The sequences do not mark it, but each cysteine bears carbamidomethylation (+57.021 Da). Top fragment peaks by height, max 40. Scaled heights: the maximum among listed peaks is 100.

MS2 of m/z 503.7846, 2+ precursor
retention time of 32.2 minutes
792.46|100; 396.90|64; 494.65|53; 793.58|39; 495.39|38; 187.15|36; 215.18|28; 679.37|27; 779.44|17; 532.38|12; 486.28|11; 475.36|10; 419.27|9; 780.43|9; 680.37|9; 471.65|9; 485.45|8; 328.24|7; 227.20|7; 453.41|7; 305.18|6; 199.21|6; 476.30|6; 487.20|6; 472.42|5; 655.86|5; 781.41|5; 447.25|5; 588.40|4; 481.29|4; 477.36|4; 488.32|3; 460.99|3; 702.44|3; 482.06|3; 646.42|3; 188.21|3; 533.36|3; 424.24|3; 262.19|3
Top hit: TLLM[Oxidation]LNGTK - 0.99
Modified residues: oxidation on M4
Elemental formula: C43H79N11O14S
Precursor mass error: +1.8 ppm
Intensity explained: 71%
Bond coverage: 6 of 8
Precursor neutral mass: 1005.555 Da
Explained peaks:
792.46|100 = y7; 396.90|64 = y7^2+; 494.65|53 = precursor-H2O^2+; 793.58|39 = y7 iso1; 495.39|38 = none; 187.15|36 = a2; 215.18|28 = b2; 679.37|27 = y6; 779.44|17 = none; 532.38|12 = y5; 486.28|11 = none; 475.36|10 = b4; 419.27|9 = y4; 780.43|9 = none; 680.37|9 = y6 iso1; 471.65|9 = none; 485.45|8 = none; 328.24|7 = b3; 227.20|7 = none; 453.41|7 = y8^2+; 305.18|6 = y3; 199.21|6 = none; 476.30|6 = none; 487.20|6 = none; 472.42|5 = none; 655.86|5 = none; 781.41|5 = none; 447.25|5 = none; 588.40|4 = b5; 481.29|4 = none; 477.36|4 = none; 488.32|3 = none; 460.99|3 = none; 702.44|3 = b6; 482.06|3 = none; 646.42|3 = none; 188.21|3 = none; 533.36|3 = y5 iso1; 424.24|3 = none; 262.19|3 = none

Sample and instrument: Conditions of this sample: run type: standard; material: synthetic tryptic peptide pool. Instrument: Orbitrap Fusion ETD (fragmentation by CID). Fragments were measured at unit resolution, so match them within 0.5 m/z. The sample consists of synthetic peptides.